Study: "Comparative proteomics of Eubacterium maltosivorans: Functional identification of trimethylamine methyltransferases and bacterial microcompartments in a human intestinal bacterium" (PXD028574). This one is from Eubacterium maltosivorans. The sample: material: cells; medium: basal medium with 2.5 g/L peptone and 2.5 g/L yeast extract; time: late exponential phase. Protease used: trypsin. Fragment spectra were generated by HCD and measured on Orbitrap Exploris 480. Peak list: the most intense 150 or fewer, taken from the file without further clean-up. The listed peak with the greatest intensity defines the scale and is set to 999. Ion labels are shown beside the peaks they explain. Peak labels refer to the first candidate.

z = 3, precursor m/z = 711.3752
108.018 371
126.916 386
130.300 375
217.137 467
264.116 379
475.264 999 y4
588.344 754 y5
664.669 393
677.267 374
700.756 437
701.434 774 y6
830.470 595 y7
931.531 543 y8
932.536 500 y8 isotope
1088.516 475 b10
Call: KMIQAEDSQGLTEILSNVR (very likely, 90%)
Modified residues: none
Molecular formula: C89H154N26O32S
Intensity explained: 59%
Backbone bonds with an ion: 6 of 18
Protein: Prephenate dehydrogenase (CPZ25_013970, A0A4P9CC05)
Location: 261-279
Precursor neutral mass: 2131.104 Da